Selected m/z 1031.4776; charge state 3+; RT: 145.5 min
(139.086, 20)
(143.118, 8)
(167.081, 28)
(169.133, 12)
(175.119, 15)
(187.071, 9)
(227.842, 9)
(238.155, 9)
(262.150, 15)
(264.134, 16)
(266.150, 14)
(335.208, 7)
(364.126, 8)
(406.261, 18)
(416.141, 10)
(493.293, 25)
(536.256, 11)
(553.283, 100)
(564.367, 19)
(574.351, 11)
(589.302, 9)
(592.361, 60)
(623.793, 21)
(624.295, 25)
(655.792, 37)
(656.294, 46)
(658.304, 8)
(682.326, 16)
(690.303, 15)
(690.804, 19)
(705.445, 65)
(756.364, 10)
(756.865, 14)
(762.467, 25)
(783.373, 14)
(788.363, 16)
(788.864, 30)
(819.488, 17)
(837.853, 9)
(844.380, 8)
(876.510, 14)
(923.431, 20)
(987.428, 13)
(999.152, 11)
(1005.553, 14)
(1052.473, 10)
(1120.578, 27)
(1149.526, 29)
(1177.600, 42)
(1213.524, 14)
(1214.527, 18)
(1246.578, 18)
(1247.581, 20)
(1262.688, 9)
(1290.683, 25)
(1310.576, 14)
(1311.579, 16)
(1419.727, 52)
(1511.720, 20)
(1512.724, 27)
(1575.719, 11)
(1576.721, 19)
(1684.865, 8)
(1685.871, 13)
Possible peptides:
#1 [TMTpro]-TSVLGGGEDGIEPVS[Phospho]PPEGM[Oxidation]TEPGHSR	99%
Molecular formula: C120[13C]7H204N33[15N]2O50PS
Calculated monoisotopic mass: 3091.4130 Da
Precursor mass error: -0.7 ppm
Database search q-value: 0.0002
Protein: Nuclear receptor corepressor 2 (NCOR2, Q9Y618)
Position in protein: 2209-2235
Species: Homo sapiens
Neutral mass: 3091.411 Da
Fragment assignments: y1 175.119, int GE 187.071, y2 262.150, int PVS[Phospho] 364.126, b1 406.261, b2 493.293, y5-NH3 536.256, y5 553.283, a3 564.367, b3-H2O 574.351, b3 592.361, y12-CH4SO^2 623.793, y12-CH4SO^2 M+1 624.295, y12^2 655.792, y12^2 M+1 656.294, y6 682.326, y13-H3PO4^2 690.303, y13-H3PO4^2 M+1 690.804, b4 705.445, b5 762.467, y7 783.373, y15-H3PO4^2 788.363, b6 819.488, b7 876.510, y9-CH4SO 923.431, y9 987.428, b8 1005.553, y10-CH4SO 1052.473, b9 1120.578, y11-CH4SO 1149.526, b10 1177.600, y11 1213.524, y11 M+1 1214.527, y12-CH4SO 1246.578, y12-CH4SO M+1 1247.581, a11 1262.688, b11 1290.683, y12 1310.576, y12 M+1 1311.579, b12 1419.727, y15-H3PO4 1575.719, y15-H3PO4 M+1 1576.721, b15-H3PO4 1684.865, b15-H3PO4 M+1 1685.871

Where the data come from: The specimen is from Homo sapiens. Protein digestion was performed with trypsin. Frag. method: HCD.